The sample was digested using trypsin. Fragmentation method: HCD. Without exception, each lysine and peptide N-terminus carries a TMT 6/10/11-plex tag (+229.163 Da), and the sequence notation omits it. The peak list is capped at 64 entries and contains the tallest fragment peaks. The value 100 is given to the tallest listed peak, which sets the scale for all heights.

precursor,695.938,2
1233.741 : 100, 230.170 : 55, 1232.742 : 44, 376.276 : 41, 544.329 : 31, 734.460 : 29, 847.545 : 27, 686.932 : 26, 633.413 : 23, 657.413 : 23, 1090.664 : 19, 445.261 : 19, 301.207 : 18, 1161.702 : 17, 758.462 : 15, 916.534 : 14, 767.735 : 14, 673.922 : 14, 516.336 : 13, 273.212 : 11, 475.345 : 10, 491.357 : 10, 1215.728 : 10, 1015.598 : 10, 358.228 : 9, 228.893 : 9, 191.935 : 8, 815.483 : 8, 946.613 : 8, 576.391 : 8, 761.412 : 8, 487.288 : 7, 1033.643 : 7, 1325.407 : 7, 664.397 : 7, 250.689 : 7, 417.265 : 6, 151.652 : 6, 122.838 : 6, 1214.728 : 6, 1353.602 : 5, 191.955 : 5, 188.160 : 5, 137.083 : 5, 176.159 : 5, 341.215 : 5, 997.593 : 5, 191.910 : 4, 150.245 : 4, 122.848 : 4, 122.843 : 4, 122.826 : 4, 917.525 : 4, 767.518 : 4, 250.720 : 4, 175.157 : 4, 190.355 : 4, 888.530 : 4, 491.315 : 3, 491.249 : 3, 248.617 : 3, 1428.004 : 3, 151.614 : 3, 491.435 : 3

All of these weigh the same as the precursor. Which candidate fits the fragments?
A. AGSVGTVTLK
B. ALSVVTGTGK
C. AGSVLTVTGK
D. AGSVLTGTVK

Option D: AGSVLTGTVK.

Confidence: 99%
Peak identities: 230.170 = cleaved tag | 376.276 = y1 | 544.329 = b4 | 734.460 = y5 | 847.545 = y6 | 686.932 = precursor-H2O(2+) | 633.413 = y4 | 657.413 = b5 | 1090.664 = y9 | 445.261 = b3 | 301.207 = b1 | 758.462 = b6 | 916.534 = b8 | 516.336 = a4 | 273.212 = a1 | 475.345 = y2 | 1015.598 = b9 | 358.228 = b2 | 815.483 = b7 | 946.613 = y7 | 576.391 = y3 | 1033.643 = y8 | 417.265 = a3 | 997.593 = b9-H2O | 888.530 = a8